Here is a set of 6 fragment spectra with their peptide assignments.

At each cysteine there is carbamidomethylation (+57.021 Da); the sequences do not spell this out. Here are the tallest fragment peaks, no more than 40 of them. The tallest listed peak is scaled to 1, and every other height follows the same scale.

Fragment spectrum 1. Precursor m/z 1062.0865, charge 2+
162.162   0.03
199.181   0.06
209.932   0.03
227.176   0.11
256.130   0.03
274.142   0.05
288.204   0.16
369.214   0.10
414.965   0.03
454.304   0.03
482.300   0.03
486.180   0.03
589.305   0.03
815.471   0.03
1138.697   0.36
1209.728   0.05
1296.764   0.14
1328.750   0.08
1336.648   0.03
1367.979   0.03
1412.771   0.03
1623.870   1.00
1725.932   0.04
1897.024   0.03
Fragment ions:
288.204: y2
589.305: y4
815.471: y6
1138.697: y9
1209.728: y10
1296.764: y11
1623.870: y14
1897.024: y17
227.176: b2
482.300: b5-H2O
199.181: a2
256.130: internal-SAP
274.142: internal-TAT
369.214: internal-SAPL
486.180: internal-PDDSA
Top hit: LLTATPDDSAPLILLWDLR (prob. 90%)
Elemental formula: C98H159N23O29
Mass error: -4.2 ppm
Explained intensity: 87%
Precursor neutral mass: 2122.158 Da

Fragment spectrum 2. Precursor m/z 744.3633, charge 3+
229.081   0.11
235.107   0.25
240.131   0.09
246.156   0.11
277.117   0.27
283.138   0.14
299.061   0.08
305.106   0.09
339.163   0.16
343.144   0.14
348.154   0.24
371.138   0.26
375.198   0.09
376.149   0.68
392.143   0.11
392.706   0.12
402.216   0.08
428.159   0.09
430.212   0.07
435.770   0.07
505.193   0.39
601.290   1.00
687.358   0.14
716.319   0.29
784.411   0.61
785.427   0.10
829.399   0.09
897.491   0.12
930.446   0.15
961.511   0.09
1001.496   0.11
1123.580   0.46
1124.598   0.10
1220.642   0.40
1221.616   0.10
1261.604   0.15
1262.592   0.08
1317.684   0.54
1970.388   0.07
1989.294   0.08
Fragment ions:
246.156: y2
687.358: y6
784.411: y7
392.706: y7 2+
897.491: y8
1123.580: y10
1220.642: y11
1317.684: y12
229.081: b2
376.149: b3
505.193: b4
348.154: a3
277.117: internal-FE
339.163: internal-PSGP
392.143: internal-DFE
Top hit: [+42.0106]-ADFEAPSGPPPPELPPGWTAR (prob. 99%)
Elemental formula: C103H147N25O31
Mass error: -0.6 ppm
Explained intensity: 54%
Precursor neutral mass: 2230.068 Da

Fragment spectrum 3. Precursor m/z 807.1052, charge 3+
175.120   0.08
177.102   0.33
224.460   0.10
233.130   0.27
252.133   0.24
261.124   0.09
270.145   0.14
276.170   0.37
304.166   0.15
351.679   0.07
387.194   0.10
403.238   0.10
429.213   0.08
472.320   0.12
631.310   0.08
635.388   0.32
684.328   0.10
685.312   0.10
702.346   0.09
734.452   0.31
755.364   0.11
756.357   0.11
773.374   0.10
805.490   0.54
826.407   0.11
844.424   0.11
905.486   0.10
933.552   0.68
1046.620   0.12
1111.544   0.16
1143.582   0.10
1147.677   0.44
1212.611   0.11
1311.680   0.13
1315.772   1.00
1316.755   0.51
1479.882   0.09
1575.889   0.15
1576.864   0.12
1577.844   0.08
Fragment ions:
175.120: y1
472.320: y4
635.388: y5
734.452: y6
805.490: y7
933.552: y8
1046.620: y9
1147.677: y10
1315.772: y12
1575.889: y14
631.310: b7
702.346: b8
773.374: b9
844.424: b10
684.328: b8-H2O
685.312: b8-NH3
755.364: b9-H2O
756.357: b9-NH3
826.407: b10-H2O
233.130: internal-PY-CO
252.133: internal-PAT-H2O
261.124: internal-PY
270.145: internal-PAT
429.213: internal-APYP
Top hit: QATSTAAAAAPYPATLQAVYILAR (prob. 99%)
Elemental formula: C109H175N29O33
Mass error: +1.3 ppm
Explained intensity: 68%
Precursor neutral mass: 2418.294 Da

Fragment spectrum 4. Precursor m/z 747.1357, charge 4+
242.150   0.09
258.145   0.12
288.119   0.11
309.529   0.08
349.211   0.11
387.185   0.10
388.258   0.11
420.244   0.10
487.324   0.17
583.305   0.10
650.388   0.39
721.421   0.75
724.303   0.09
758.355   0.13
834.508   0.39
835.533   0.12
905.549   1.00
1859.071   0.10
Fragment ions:
388.258: y3
487.324: y4
650.388: y5
721.421: y6
834.508: y7
905.549: y8
387.185: b4
758.355: b7
258.145: y2-NH3
242.150: internal-LQ
288.119: internal-SEA
Top hit: VSEALEEVATEHGTESVQAIALAYVLQK (prob. 90%)
Elemental formula: C131H213N33O46
Mass error: -6.9 ppm
Explained intensity: 83%
Precursor neutral mass: 2984.514 Da

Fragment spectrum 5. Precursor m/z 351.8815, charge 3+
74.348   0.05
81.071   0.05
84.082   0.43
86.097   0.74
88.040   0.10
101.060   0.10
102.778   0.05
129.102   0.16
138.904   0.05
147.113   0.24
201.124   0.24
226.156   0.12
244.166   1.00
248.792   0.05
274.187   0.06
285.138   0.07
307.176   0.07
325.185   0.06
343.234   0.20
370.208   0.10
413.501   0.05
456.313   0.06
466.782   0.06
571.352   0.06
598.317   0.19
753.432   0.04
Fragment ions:
147.113: y1
244.166: y2
343.234: y3
456.313: y4
370.208: b4
598.317: b6
129.102: y1-H2O
226.156: y2-H2O
201.124: internal-SL
84.082: imm. K-NH3
86.097: imm. L/I
88.040: imm. D
Top hit: KGPSLDIVPK (prob. 99%)
Elemental formula: C48H84N12O14
Mass error: -0.3 ppm
Explained intensity: 81%
Precursor neutral mass: 1052.623 Da

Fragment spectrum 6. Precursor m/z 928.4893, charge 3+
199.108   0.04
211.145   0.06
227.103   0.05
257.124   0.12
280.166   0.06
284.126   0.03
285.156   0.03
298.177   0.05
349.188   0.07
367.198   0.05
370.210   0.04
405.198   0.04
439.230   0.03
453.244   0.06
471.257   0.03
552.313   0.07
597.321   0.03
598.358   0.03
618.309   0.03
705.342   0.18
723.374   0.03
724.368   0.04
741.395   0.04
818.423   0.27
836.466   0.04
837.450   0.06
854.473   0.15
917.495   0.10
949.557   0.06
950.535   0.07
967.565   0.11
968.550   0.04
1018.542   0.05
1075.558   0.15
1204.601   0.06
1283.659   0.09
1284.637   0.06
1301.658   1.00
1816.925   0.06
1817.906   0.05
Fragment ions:
405.198: y3
618.309: y5
705.342: y6
818.423: y7
917.495: y8
1018.542: y9
1075.558: y10
1204.601: y11
1301.658: y12
257.124: b3
370.210: b4
471.257: b5
741.395: b8
854.473: b9
967.565: b10
1283.659: y12-H2O
1284.637: y12-NH3
453.244: b5-H2O
552.313: b6-H2O
723.374: b8-H2O
724.368: b8-NH3
836.466: b9-H2O
837.450: b9-NH3
950.535: b10-NH3
199.108: internal-PE-CO
211.145: internal-LP
227.103: internal-PE
280.166: internal-PLS-H2O
284.126: internal-PEG
285.156: internal-GNI
298.177: internal-PLS
597.321: internal-PEGTVI
Top hit: NAALTVGNILPLSSMPEGTVISNVEEK (prob. 99%)
Elemental formula: C120H203N31O42S
Mass error: +1.4 ppm
Explained intensity: 89%
Precursor neutral mass: 2782.446 Da

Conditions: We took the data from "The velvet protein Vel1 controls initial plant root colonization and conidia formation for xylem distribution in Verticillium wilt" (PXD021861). This sample is of Verticillium dahliae JR2 origin. Protease for the digest: trypsin. For these measurements the instrument was Q Exactive HF. Fragments with a clear isotope pattern were recalculated as singly charged ions.